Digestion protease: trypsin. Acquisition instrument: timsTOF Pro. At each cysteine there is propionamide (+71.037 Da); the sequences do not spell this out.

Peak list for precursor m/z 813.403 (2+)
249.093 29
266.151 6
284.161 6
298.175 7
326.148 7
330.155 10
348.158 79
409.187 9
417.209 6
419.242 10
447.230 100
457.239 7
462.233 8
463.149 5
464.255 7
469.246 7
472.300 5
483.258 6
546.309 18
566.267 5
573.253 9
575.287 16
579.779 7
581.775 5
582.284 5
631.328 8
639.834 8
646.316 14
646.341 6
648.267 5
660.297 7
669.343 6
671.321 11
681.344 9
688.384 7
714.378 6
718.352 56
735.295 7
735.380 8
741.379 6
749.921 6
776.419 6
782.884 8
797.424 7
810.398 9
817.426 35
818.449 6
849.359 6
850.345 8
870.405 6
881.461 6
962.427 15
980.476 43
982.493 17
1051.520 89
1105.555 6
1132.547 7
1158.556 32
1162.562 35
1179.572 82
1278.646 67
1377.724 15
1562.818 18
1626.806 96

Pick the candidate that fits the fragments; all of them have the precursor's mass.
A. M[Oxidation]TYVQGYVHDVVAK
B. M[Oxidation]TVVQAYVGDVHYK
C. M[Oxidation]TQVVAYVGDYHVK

M[Oxidation]TVVQAYVGDVHYK, option B.

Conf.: secure, 99%
Peaks accounted for:
mz,ion
447.230,b4
1051.520,y9
1179.572,b11
348.158,b3
1278.646,y11
718.352,y6
980.476,y8
1162.562,b11-NH3
817.426,y7
249.093,b2
546.309,y4
575.287,b5
1377.724,y12
646.316,b6
330.155,b3-H2O
639.834,y11^2
462.233,int(VQAY)
284.161,b3-CH4SO
581.775,y10-NH3^2